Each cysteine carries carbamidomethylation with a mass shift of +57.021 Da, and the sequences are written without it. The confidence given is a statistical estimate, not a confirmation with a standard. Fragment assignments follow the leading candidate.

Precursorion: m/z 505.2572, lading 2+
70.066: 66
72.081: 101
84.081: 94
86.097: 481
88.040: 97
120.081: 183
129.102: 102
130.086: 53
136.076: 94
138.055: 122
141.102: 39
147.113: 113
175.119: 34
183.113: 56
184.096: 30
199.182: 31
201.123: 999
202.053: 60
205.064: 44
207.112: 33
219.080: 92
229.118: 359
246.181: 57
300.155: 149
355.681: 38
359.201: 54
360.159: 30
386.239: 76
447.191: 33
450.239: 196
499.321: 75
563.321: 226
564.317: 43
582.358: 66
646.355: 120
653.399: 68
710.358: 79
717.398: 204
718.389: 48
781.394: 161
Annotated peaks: 201.123 [a2] | 86.097 [imm. L/I] | 229.118 [b2] | 563.321 [y5] | 717.398 [y7-CH4SO] | 450.239 [y4] | 781.394 [y7] | 300.155 [b3] | 646.355 [y6-CH4SO] | 147.113 [y1] | 129.102 [y1-H2O] | 72.081 [imm. V] | 88.040 [a1] | 84.081 [imm. K-NH3] | 219.080 [internal-AM[Oxidation]] | 710.358 [y6] | 386.239 [y4-CH4SO] | 499.321 [y5-CH4SO] | 246.181 [y2] | 130.086 [y1-NH3] | 205.064 [internal-GM[Oxidation]] | 355.681 [y6^2+] | 447.191 [b4]
Likeliest peptide: DLAM[Oxidation]LGM[Oxidation]VK
Confidence in the match: 99%
Alternative assignments: n/a
Modified residues: oxidation on M4 and oxidation on M7
Chemical formula: C42H76N10O14S2
Calculated mass: 1008.4984 Da
Mass error: +1.4 ppm
Intensity explained: 79%
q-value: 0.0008
Species: Pseudoramibacter alactolyticus
Neutral mass: 1008.500 Da
Residues whose order the peaks leave open: D1-L2, G6-M7

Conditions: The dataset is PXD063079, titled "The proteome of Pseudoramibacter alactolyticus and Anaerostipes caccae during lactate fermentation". Species listed for the study: Anaerostipes caccae and Pseudoramibacter alactolyticus. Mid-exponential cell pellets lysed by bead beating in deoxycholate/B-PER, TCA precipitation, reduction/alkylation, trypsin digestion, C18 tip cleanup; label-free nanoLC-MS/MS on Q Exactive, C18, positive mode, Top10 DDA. Conditions of this sample: material: cells; time: mid-exponential phase. Digest: trypsin. Instrument: Q Exactive (fragmentation by HCD).